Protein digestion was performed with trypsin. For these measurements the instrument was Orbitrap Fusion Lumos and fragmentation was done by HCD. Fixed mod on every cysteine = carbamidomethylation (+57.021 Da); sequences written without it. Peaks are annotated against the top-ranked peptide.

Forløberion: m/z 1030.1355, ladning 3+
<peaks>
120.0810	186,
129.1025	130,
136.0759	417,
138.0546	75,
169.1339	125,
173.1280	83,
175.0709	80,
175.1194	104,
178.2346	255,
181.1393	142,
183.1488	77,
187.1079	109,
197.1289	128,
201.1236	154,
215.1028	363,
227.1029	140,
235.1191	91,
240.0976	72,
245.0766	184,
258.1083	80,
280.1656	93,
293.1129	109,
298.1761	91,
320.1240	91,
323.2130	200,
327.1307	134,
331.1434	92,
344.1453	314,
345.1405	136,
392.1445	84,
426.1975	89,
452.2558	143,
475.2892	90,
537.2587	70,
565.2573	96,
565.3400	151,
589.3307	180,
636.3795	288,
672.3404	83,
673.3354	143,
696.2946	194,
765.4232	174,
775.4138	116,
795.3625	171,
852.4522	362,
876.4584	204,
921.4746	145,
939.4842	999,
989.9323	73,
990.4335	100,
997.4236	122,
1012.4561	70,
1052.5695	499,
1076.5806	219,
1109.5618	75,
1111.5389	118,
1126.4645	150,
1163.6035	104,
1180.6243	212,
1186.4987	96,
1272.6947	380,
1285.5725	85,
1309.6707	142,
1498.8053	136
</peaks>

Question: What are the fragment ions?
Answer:
  939.4842 y9
  1052.5695 y10
  136.0759 imm Y
  215.1028 b2
  852.4522 y8
  344.1453 b3
  636.3795 y6
  1180.6243 y11
  323.2130 y3
  696.2946 PLCGHM internal
  120.0810 imm F
  245.0766 DE internal
  765.4232 y7
  201.1236 LS internal
  565.3400 y5
  921.4746 y9-18
  452.2558 y4
  1309.6707 y12
  181.1393 y1
  187.1079 a2
  293.1129 EY internal
  1163.6035 y11-17
  1186.4987 b10
  565.2573 PLCGH internal
  331.1434 LCG internal
  1285.5725 b11
  392.1445 DEF internal
  173.1280 LS-28 internal
  175.0709 SS internal
  258.1083 EQ internal
  240.0976 EQ-18 internal

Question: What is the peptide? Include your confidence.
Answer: VDEFPLCGHMVSDEYEQLSSEALEAAR(+6)
Confidence: high

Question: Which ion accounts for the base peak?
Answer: m/z 939.4842 = y9; the last 9 residues (SSEALEAAR), charge 1+.

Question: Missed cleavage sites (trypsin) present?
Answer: None.